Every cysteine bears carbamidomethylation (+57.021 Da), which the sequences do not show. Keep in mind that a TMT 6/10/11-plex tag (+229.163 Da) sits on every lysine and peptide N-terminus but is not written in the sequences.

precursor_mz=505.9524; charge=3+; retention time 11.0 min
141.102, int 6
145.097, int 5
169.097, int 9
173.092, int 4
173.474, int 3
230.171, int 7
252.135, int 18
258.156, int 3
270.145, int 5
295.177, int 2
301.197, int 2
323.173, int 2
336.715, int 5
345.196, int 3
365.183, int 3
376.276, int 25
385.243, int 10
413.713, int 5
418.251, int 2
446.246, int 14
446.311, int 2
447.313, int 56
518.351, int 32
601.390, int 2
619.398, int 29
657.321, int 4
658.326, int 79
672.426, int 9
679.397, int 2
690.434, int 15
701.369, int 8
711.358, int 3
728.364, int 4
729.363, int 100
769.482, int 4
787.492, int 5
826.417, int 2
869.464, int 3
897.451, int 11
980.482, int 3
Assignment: DTPDAPATAAK
Assignment confidence: very high, 99%
Elemental formula: C60[13C]8H112N14[15N]2O22
Calculated monoisotopic mass: 1514.8346 Da
Mass error: +0.5 ppm
Matched intensity: 93%
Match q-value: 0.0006
Annotation:
376.276: y1
447.313: y2
518.351: y3
619.398: y4
690.434: y5
787.492: y6
345.196: b1
446.246: b2
658.326: b4
729.363: b5
826.417: b6
897.451: b7
601.390: y4-H2O
301.197: y4-H2O^2+
672.426: y5-H2O
336.715: y5-H2O^2+
769.482: y6-H2O
385.243: y6-H2O^2+
711.358: b5-H2O
980.482: b8-H2O
418.251: a2
701.369: a5
141.102: internal AP-CO
145.097: internal AT-CO
169.097: internal AP
173.092: internal AT
252.135: internal PAT-H2O
270.145: internal PAT
230.171: cleaved tag

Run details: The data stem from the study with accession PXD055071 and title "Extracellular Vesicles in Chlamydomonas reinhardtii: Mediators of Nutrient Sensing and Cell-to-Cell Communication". The analysed material came from Chlamydomonas reinhardtii. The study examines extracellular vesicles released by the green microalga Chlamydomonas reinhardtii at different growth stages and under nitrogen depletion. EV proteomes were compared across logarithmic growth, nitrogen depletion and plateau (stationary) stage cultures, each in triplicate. Sample details: material: extracellular vesicles from culture medium. Protein digestion was performed with trypsin. Spectra from Orbitrap Fusion, fragmentation method HCD.